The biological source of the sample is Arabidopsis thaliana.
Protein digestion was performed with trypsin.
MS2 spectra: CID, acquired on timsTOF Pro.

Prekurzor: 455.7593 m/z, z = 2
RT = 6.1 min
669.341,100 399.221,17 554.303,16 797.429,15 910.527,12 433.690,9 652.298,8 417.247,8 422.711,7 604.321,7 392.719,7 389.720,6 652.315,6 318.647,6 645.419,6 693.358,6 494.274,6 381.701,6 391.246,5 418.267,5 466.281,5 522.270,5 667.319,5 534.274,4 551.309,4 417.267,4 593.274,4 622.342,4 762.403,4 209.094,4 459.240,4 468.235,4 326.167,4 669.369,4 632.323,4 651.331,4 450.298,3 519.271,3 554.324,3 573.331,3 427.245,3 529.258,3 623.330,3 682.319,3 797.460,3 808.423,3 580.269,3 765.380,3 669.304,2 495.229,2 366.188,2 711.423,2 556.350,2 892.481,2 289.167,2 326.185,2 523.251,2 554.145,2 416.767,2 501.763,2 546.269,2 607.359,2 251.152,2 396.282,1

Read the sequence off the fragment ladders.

Precursor m/z = 455.7593, charge = 2+, neutral mass = 909.504 Da.

y series, read from the C-terminus, starting from water plus a proton (19.018):
y? 417.247: +398.229 = a gap of unknown composition
y? 554.303: +137.056 = H
y? 669.341: +115.038 = D
y? 797.429: +128.088 = K
Delta mass, final y ion to intact peptide (MH+): 113.08 = L/I

b ions read from the N-terminal end; the starting point is a proton (1.007):
b? 494.274: +493.267 = a gap of unknown composition
b? 607.359: +113.085 = L/I
The whole peptide (MH+ - H2O) lies 285.14 above the last b ion, matching possibly E + R, or V + W

From these steps alone: LKDHL<285.14>. Leu and Ile weigh the same, so both are written L.

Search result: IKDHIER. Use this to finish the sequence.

285.14 = ER (calculated 285.144)
Peptide mass: 909.503 Da (calculated).

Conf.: 95%
Matched peaks: y3 = 417.247, y4 = 554.303, y5 = 669.341, y6 = 797.429, y6(2+) = 399.221, b4 = 494.274, b5 = 607.359, y5-H2O(2+) = 326.167, a4 = 466.281, HI internal = 251.152